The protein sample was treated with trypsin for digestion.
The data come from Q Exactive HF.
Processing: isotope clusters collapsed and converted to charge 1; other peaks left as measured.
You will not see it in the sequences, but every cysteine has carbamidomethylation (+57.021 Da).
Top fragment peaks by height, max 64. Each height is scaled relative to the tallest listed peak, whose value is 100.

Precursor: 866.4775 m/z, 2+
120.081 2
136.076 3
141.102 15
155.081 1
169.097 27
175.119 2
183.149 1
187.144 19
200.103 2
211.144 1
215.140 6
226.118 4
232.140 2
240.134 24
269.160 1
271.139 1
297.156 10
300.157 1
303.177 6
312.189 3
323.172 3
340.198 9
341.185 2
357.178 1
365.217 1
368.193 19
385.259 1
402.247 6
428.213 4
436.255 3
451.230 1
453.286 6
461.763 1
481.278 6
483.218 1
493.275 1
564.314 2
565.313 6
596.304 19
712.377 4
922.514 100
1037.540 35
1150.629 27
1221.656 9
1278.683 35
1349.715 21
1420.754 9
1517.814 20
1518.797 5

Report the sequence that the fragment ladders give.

A neutral mass of 1730.940 Da follows from the precursor at m/z 866.4775 with charge 2+.

We read the y series from the C-terminus, starting from water plus a proton (19.018):
y1 175.119: +156.101 = R
y2 232.140: +57.021 = G
y3 303.177: +71.037 = A
y4 402.247: +99.070 = V
y5 565.313: +163.066 = Y
y6 712.377: +147.064 = F
y8 922.514: +210.137 = a gap consistent with L/I + P
y9 1037.540: +115.026 = D
y10 1150.629: +113.089 = L/I
y11 1221.656: +71.027 = A
y12 1278.683: +57.027 = G
y13 1349.715: +71.032 = A
y14 1420.754: +71.039 = A
y15 1517.814: +97.060 = P
Intact peptide (MH+) less the final y ion: 214.13 = a gap consistent with L/I + T

Start at 1.007 (a proton) and follow the b series from the N-terminus:
b2 215.140: +214.133 = a gap consistent with L/I + T
b3 312.189: +97.049 = P

Putting the steps together: [214.133 Da]PAAGALD[210.137 Da]FYVAGR. This is not a full sequence. Read L as L or I.

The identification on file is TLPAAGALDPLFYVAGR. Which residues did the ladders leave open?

214.133 = TL (calculated 214.132)
210.137 = PL (calculated 210.137)
Peptide mass: 1730.936 Da (calculated).

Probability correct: 99%
Peak identities: y8 = 922.514; y12 = 1278.683; y9 = 1037.540; y10 = 1150.629; PA internal = 169.097; PAA internal = 240.134; y13 = 1349.715; y15 = 1517.814; a2 = 187.144; PAAGA internal = 368.193; PA-CO internal = 141.102; PAAG internal = 297.156; y14 = 1420.754; y11 = 1221.656; PAAGAL internal = 481.278; b2 = 215.140; y4 = 402.247; y3 = 303.177; y5 = 565.313; y6 = 712.377; b5-H2O = 436.255; imm(Y) = 136.076; b3 = 312.189; b7-H2O = 564.314; y1 = 175.119; imm(F) = 120.081; y2 = 232.140; AAG internal = 200.103; AAGA internal = 271.139; y8++ = 461.763; b6-H2O = 493.275; LP internal = 211.144; b4-H2O = 365.217; LP-CO internal = 183.149; ALD internal = 300.157; GALD internal = 357.178